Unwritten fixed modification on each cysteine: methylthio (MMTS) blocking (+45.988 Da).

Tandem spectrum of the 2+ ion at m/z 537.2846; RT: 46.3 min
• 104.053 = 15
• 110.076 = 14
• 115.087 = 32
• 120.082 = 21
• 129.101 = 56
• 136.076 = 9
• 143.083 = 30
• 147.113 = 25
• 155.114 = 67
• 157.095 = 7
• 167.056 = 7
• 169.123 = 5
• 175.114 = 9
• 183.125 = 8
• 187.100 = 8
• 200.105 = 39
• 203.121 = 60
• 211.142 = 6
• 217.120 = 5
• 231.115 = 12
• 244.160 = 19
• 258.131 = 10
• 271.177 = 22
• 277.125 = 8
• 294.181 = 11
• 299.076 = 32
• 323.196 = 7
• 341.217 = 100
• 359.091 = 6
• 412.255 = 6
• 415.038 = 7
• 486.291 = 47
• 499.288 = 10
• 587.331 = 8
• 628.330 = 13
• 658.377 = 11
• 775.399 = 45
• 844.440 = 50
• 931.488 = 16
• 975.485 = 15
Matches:
* AAGVFESAPPK (prob. 0.99)
Modifications: none
Elemental formula: C49H76N12O15
Precursor mass error: -0.6 ppm
Matched intensity: 45%
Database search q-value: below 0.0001
Species: Gallus gallus
Neutral mass: 1072.555 Da
Order taken from the database: none
Peak annotations:
• 104.053 = 15 [?]
• 110.076 = 14 [?]
• 115.087 = 32 [a2]
• 120.082 = 21 [imm F]
• 129.101 = 56 [y1-H2O]
• 136.076 = 9 [?]
• 143.083 = 30 [b2]
• 147.113 = 25 [y1]
• 155.114 = 67 [?]
• 157.095 = 7 [?]
• 167.056 = 7 [?]
• 169.123 = 5 [?]
• 175.114 = 9 [?]
• 183.125 = 8 [?]
• 187.100 = 8 [?]
• 200.105 = 39 [b3]
• 203.121 = 60 [?]
• 211.142 = 6 [?]
• 217.120 = 5 [?]
• 231.115 = 12 [?]
• 244.160 = 19 [?]
• 258.131 = 10 [?]
• 271.177 = 22 [?]
• 277.125 = 8 [?]
• 294.181 = 11 [?]
• 299.076 = 32 [?]
• 323.196 = 7 [?]
• 341.217 = 100 [y3]
• 359.091 = 6 [?]
• 412.255 = 6 [y4]
• 415.038 = 7 [?]
• 486.291 = 47 [?]
• 499.288 = 10 [y5]
• 587.331 = 8 [?]
• 628.330 = 13 [y6]
• 658.377 = 11 [?]
• 775.399 = 45 [y7]
• 844.440 = 50 [?]
• 931.488 = 16 [y9]
• 975.485 = 15 [?]

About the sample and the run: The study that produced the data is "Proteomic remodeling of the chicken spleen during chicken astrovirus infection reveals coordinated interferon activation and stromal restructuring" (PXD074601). Sample origin: Gallus gallus. Conditions of this sample: strain: specific-pathogen-free White Leghorn; material: spleen; time: 4 days post-infection. Protease: trypsin. Analysis was carried out on Q Exactive.